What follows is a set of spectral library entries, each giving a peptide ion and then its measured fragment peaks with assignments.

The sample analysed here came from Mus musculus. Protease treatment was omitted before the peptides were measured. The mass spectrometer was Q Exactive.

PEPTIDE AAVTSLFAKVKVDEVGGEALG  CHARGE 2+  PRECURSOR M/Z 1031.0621
110.072 17
120.081 37 immonium F
126.056 14
129.102 53
136.077 25
138.055 18
143.082 22 b2
186.077 14
197.129 21
201.125 19
204.088 22
242.149 33 b3
244.094 14 internal-GGE
258.109 23 internal-GEA
315.132 24 internal-GGEA
325.189 20 b4-H2O
343.198 27 b4
412.221 44 b5-H2O
428.217 27 y5-H2O
430.230 17 b5
525.306 40 b6-H2O
543.316 35 b6
690.385 17 b7
761.427 18 b8
980.053 15
988.584 38 b10
994.047 56
1113.603 18
1183.633 16
1297.711 22
1331.732 37
1372.751 20
1443.784 14
1519.815 23
1558.883 46 b15
1632.866 17
1802.990 32
1873.004 100 b19
2044.119 31
2061.116 999 precursor
Chance of being right: 0.99

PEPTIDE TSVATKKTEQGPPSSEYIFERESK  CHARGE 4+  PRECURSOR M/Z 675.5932
101.070 37 immonium Q
102.056 47 immonium E
120.081 39 immonium F
129.103 188 y1-H2O
136.076 124 immonium Y
161.093 69 a2
189.087 112 b2
234.145 57 y2
270.145 66 b3-H2O
648.335 41 y5
654.841 49 b13-NH3++
747.380 46 y19+++
777.838 40
778.350 41
784.889 74 y13++
785.379 65
795.402 164 y6
816.418 45
830.916 43
831.395 43
883.903 35
908.477 39 y7
1071.542 84 y8
1299.659 80 y23++
1300.144 40
1350.677 415
1471.708 78 y12
1568.775 35 y13
1625.766 175 y14
1627.802 119
1655.761 155
2119.050 376
2341.168 179 y20
2412.197 560 y21
2466.212 59 b22
2510.280 281
2616.298 105
2647.216 66
2681.331 272
2698.344 999
Chance of being right: 0.99